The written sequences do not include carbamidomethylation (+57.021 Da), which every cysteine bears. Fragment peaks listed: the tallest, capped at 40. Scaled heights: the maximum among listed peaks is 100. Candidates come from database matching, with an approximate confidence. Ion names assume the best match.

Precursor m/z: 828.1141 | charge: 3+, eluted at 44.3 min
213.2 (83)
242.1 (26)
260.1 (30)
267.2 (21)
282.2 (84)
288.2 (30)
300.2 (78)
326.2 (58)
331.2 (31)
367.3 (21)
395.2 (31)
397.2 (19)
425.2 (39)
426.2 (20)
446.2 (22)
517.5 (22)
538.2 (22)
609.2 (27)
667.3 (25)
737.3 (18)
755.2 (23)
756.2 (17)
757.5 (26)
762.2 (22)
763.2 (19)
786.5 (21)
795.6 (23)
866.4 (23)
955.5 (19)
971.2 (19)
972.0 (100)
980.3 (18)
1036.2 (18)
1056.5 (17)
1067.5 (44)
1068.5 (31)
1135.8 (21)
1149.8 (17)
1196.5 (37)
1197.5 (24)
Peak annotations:
ion	m/z
y2	260.1
y3	331.2
y4	446.2
y5	517.5
y8	762.2
y10	980.3
y11	1067.5
y12	1196.5
y13^2	667.3
y19^2	972.0
y22^2	1135.8
y22^3	757.5
b2	213.2
b3	300.2
b8	866.4
b11	1149.8
b15^2	795.6
y2-H2O	242.1
b3-H2O	282.2
b4-H2O	395.2
b15-H2O^2	786.5
y11 13C	1068.5
y12 13C	1197.5
Match: VISLKPDLVLAHESSMSASADAIK
Match probability: 0.99
Calculated mass: 2481.3149 Da | Share of listed intensity explained: 67% | Cleavages seen: 14 of 23 | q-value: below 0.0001 | Measured neutral mass: 2481.320 Da

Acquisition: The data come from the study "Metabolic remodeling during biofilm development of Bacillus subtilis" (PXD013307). Source species: Bacillus subtilis subsp. subtilis NCIB 3610 = ATCC 6051 = DSM 10. Sample conditions: strain: NCIB 3610; material: pellicle biofilm cells; time: 28 h. Protein digestion was performed with trypsin. Fragmentation was carried out by HCD. Fragments were measured at unit resolution, so match them within 0.5 m/z.